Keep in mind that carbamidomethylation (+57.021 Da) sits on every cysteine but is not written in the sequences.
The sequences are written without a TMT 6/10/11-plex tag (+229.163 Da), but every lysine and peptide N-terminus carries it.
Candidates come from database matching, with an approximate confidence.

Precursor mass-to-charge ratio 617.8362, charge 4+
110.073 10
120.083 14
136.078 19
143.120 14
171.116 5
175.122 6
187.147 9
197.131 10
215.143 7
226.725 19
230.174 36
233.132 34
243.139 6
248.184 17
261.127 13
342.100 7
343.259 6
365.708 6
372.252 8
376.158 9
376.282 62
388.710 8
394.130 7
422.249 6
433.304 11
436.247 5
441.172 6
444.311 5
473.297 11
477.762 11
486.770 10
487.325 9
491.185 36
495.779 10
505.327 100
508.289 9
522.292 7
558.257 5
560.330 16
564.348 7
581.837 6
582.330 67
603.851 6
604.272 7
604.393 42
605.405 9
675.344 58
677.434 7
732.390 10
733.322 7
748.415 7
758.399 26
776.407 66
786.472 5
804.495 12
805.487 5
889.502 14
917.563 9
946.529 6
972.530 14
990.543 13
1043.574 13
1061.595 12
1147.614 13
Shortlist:
1. AATSDTLTAPYN(+0.98)DLEAVEK	85%
2. AATSDTLTAPYNDLEAVEK at M+1	10%
Theoretical neutral mass: 2467.2736 Da | Precursor mass error: +17.0 ppm | Intensity explained: 66% | Bond coverage: 12 of 18 | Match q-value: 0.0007 | Order not shown by the fragments: A1-A2, D5-T6, P10-Y11, N12-D13, L14-A16
Interpreted peaks for the leading candidate: immonium Y (136.078); int AV-CO (143.120); int AV (171.116); int TL-CO (187.147); int TL-H2O (197.131); int TL (215.143); whole tag (230.174); int PY-CO (233.132); int LE (243.139); int PY (261.127); b2 (372.252); int PYN(+0.98) (376.158); y1 (376.282); int YN(+0.98)D (394.130); b3 (473.297); y2-H2O (487.325); int PYN(+0.98)D (491.185); y2 (505.327); y7-NH3^2+ (508.289); b4 (560.330); int PYN(+0.98)DL (604.272); y3 (604.393); y3 isotope (605.405); int PYN(+0.98)DLE (733.322); a6 (748.415); b6-H2O (758.399); b6 (776.407); y5-H2O (786.472); b7 (889.502); y6 (917.563); b8-H2O (972.530); b8 (990.543); b9-H2O (1043.574); b9 (1061.595); y8 (1147.614)

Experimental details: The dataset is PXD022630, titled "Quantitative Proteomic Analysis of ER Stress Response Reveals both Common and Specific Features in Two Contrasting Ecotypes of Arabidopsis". This one is from Arabidopsis thaliana. Conditions of this sample: material: whole seedlings. Digest: trypsin. The measurements used Q Exactive as the mass spectrometer and HCD for fragmentation.